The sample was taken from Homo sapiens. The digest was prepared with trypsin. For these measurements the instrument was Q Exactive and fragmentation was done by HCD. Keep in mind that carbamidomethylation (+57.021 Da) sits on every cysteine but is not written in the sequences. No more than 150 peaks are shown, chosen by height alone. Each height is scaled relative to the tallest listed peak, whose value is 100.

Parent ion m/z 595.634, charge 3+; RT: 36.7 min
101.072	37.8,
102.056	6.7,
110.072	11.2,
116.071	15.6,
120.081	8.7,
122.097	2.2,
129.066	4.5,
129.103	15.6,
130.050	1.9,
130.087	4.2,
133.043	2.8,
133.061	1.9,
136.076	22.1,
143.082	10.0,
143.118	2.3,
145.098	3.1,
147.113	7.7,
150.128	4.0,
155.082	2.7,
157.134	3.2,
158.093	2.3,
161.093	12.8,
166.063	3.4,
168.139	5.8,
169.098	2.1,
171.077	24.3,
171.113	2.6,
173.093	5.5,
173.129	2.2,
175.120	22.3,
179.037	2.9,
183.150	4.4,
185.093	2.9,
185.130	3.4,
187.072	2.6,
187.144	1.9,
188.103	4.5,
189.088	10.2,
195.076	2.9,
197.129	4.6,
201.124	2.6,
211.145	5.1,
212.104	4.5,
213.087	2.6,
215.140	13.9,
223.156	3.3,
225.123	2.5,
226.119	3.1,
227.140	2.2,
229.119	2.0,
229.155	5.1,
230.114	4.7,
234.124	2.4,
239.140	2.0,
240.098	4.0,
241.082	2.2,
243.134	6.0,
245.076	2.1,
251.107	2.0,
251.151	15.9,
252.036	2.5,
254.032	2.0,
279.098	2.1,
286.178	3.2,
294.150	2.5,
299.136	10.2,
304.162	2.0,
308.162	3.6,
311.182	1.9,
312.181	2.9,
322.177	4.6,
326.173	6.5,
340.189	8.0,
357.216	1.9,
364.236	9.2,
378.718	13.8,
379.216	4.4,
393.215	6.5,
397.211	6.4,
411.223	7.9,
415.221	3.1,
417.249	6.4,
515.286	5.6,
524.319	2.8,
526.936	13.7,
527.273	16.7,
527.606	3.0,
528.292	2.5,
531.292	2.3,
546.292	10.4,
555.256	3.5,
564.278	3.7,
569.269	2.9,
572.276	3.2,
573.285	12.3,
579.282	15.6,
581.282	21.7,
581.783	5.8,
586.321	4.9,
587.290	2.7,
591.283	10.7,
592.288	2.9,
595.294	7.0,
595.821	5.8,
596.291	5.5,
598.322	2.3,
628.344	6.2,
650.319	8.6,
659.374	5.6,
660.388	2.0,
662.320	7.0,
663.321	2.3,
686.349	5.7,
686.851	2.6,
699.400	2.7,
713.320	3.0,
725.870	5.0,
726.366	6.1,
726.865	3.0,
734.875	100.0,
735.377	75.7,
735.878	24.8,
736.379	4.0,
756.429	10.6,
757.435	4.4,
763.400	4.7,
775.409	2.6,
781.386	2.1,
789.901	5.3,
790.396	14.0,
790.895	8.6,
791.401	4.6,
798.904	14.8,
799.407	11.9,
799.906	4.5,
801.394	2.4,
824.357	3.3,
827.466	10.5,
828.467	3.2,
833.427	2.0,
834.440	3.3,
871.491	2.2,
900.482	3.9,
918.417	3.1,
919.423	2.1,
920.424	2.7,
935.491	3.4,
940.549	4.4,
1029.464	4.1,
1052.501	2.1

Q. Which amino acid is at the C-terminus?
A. R, that is, arginine.

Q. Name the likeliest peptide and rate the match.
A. STQPGREEGSPLELER 99%

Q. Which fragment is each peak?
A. 101.07 imm. Q, 102.06 imm. E, 158.09 y1-17, 161.09 a2, 171.08 b2-18, 175.12 y1, 189.09 b2, 299.14 b3-18, 304.16 y2, 311.18 int. PGR, 322.18 int. PLE-18, 340.19 int. PLE, 378.72 y6^2, 379.22 y6^2 isotope, 417.25 y3, 546.29 y4, 569.27 int. PGREE, 659.37 y5, 686.35 y12^2, 686.85 y12^2 isotope, 725.87 y13-18^2, 726.37 y13-17^2, 726.87 y13-17^2 isotope, 734.88 y13^2, 735.38 y13^2 isotope, 735.88 y13^2 2nd isotope, 736.38 y13^2 3rd isotope, 756.43 y6, 757.44 y6 isotope, 789.90 y14-18^2, 790.40 y14-17^2, 790.90 y14-17^2 isotope, 791.40 y14-17^2 2nd isotope, 798.90 y14^2, 799.41 y14^2 isotope, 799.91 y14^2 2nd isotope, 900.48 y8, 1029.46 b10

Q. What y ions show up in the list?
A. y1, y2, y3, y4, y5, y6, y8, y12, y13 and y14.

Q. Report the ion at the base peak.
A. The signal at m/z 734.875 is annotated y13^2: the last 13 residues (PGREEGSPLELER), charge 2+.